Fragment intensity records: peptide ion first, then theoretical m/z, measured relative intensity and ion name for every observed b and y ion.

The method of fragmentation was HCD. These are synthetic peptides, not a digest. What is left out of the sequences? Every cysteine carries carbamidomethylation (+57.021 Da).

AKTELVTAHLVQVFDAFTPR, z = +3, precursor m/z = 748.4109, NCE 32
175.119	10	y1
200.139	99	b2
272.172	18	y2
301.187	19	b3
373.219	18	y3
430.230	9	b4
476.267	83	b9^2+
520.288	18	y4
532.809	42	b10^2+
543.314	12	b5
582.343	10	b11^2+
591.325	94	y5
642.382	9	b6
646.372	31	b12^2+
695.906	13	b13^2+
706.352	54	y6
715.383	29	y12^2+
743.430	5	b7
750.902	11	y13^2+
801.425	20	y14^2+
814.467	23	b8
850.960	20	y15^2+
853.420	100	y7
862.473	6	b16^2+
907.502	29	y16^2+
951.526	19	b9
952.489	77	y8
972.023	22	y17^2+
1022.547	80	y18^2+
1080.547	90	y9
1163.678	10	b11
1179.616	75	y10
1292.700	42	y11
1429.759	20	y12
1500.796	6	y13
1601.844	10	y14

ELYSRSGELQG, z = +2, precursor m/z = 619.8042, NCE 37
204.098	22	y2
243.134	20	b2
317.182	4	y3
397.196	1	b7^2+
406.197	1	b3
493.229	1	b4
590.278	1	y6
649.330	7	b5
736.362	2	b6
746.379	5	y7
793.384	21	b7
833.411	26	y8
922.427	100	b8
996.474	52	y9
1035.510	20	b9
1109.559	2	y10

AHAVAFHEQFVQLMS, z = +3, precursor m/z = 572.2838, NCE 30
106.050	13	y1
209.103	28	b2
237.090	17	y2
280.140	14	b3
367.690	2	b7^2+
379.209	7	b4
432.212	2	b8^2+
450.246	4	b5
496.241	31	b9^2+
569.775	100	b10^2+
597.314	5	b6
619.309	75	b11^2+
683.339	82	b12^2+
734.373	4	b7
739.881	13	b13^2+
863.416	3	b8
991.474	6	b9
1138.543	7	b10
1237.611	11	b11
1365.670	4	b12

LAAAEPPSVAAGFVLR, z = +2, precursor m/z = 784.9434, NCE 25
175.119	2	y1
185.128	6	b2
256.166	12	b3
288.203	1	y2
327.203	10	b4
456.245	21	b5
508.798	2	y10^2+
553.298	3	b6
557.324	100	y11^2+
591.361	2	y5
621.846	2	y12^2+
662.398	2	y6
692.883	1	y14^2+
728.401	1	y15^2+
733.436	6	y7
836.451	2	b9
919.536	1	y9
1016.589	9	y10
1113.641	59	y11
1242.684	6	y12
1313.721	2	y13

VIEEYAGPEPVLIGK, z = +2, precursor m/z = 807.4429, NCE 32
147.113	10	y1
204.134	58	y2
213.160	74	b2
317.218	28	y3
342.202	33	b3
426.763	3	y8^2+
430.302	33	y4
455.274	4	y9^2+
471.245	32	b4
626.424	78	y6
634.308	5	b5
705.345	6	b6
755.466	4	y7
762.367	3	b7
852.519	44	y8
909.540	100	y9
980.578	66	y10
988.462	3	b9
1143.641	28	y11
1184.583	3	b11
1272.683	12	y12
1401.726	15	y13

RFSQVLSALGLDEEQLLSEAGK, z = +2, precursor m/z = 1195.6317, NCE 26
204.134	23	y2
275.171	68	y3
304.177	13	b2
404.214	32	y4
491.246	100	y5
604.330	44	y6
708.878	15	b13^2+
717.414	22	y7
731.420	40	b6
818.452	31	b7
837.428	19	b15^2+
845.473	14	y8
889.489	38	b8
893.970	35	b16^2+
974.515	16	y9
1002.573	60	b9
1059.595	29	b10
1094.068	20	b20^2+
1103.558	62	y10
1122.579	13	b21^2+
1172.679	49	b11
1218.585	32	y11
1287.706	94	b12
1388.690	45	y13
1416.748	36	b13
1501.774	16	y14
1545.791	41	b14
1659.844	18	y16
1673.849	29	b15
1772.928	16	y17
1786.933	21	b16
1900.017	42	b17

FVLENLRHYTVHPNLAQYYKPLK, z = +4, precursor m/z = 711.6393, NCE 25
147.113	7	y1
247.144	38	b2
260.197	2	y2
324.708	1	y5^2+
357.250	15	y3
360.228	3	b3
406.239	2	y6^2+
485.345	3	y4
491.273	2	y12^3+
505.283	3	b8^2+
505.787	5	y8^2+
574.302	11	b14^3+
586.814	3	b9^2+
611.997	12	b15^3+
612.333	22	y15^3+
635.676	15	b16^3+
637.338	3	b10^2+
648.408	7	y5
667.877	34	y11^2+
678.362	14	b17^3+
686.872	4	b11^2+
736.406	3	y12^2+
755.402	20	b12^2+
785.762	6	y19^3+
785.941	2	y13^2+
811.471	8	y6
828.776	19	y20^3+
829.769	7	b20^3+
836.464	2	y14^2+
866.471	100	y21^3+
899.494	13	y22^3+
899.815	24	b22^3+
917.996	4	y15^2+
939.530	11	y7
953.010	8	b16^2+
1010.567	7	y8
1017.039	5	b17^2+
1098.571	2	b18^2+
1334.747	3	y11

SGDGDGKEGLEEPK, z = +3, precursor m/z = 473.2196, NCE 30
145.061	49	b2
147.113	14	y1
187.108	2	y3^2+
244.166	100	y2
260.088	17	b3
317.109	2	b4
373.208	6	y3
432.136	2	b5
465.251	4	y8^2+
493.761	35	y9^2+
502.251	17	y4
551.275	15	y10^2+
579.786	67	y11^2+
637.299	82	y12^2+
665.810	60	y13^2+
672.356	21	y6
801.399	23	y7
916.401	2	b10
986.515	4	y9

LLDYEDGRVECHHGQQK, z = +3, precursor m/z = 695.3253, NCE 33
147.113	13	y1
227.175	17	b2
275.171	7	y2
342.202	9	b3
460.251	28	y4
597.310	18	y5
668.320	29	y11^2+
725.834	13	y12^2+
790.355	18	y13^2+
871.887	41	y14^2+
929.400	100	y15^2+
985.942	29	y16^2+